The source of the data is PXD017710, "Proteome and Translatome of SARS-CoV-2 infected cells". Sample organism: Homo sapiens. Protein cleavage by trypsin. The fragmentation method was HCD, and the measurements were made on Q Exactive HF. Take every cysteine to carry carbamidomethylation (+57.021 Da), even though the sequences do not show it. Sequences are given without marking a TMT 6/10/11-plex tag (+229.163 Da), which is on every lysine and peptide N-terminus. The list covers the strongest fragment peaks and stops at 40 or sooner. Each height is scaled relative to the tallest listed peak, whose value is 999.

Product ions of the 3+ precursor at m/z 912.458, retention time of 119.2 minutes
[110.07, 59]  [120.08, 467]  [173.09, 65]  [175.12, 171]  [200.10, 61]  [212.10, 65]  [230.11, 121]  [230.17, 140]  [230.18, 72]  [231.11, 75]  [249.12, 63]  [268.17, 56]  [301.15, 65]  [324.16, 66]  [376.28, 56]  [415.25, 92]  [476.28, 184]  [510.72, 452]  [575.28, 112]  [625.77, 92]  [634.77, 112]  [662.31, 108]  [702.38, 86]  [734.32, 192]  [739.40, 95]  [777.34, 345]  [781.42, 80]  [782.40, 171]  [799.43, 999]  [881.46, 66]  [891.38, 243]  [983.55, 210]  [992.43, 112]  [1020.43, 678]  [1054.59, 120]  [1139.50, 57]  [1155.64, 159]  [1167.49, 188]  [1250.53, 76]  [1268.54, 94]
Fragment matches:
175.12,y1 +R
476.28,y4 +SLT
702.38,y6 +PE
799.43,y7 +P
983.55,y9 +AI
1054.59,y10 +A
1155.64,y11 +T
415.25,b2 +AN
575.28,b3 +C
662.31,b4 +S
777.34,b5 +D
891.38,b6 +N
1020.43,b7 +E
1167.49,b8 +F
1268.54,b9 +T
781.42,y7-H2O
782.40,y7-NH3
1250.53,b9-H2O
992.43,a7
1139.50,a8
173.09,internal TA
200.10,internal QA
212.10,internal TQ-H2O
230.11,internal TQ
231.11,internal FT-H2O
249.12,internal FT
301.15,internal TQA
324.16,internal PPE
120.08,imm(F)
230.17,cleaved tag
Putative peptide: ANCSDNEFTQALTAAIPPESLTR (secure)
Modifications: only the fixed ones; Monoisotopic mass: 2734.3435 Da; Taxon: Homo sapiens; Precursor neutral mass: 2734.352 Da; Residues the ladder does not order: A1-N2, Q10-L12, A15-I16, P18-E19, S20-T22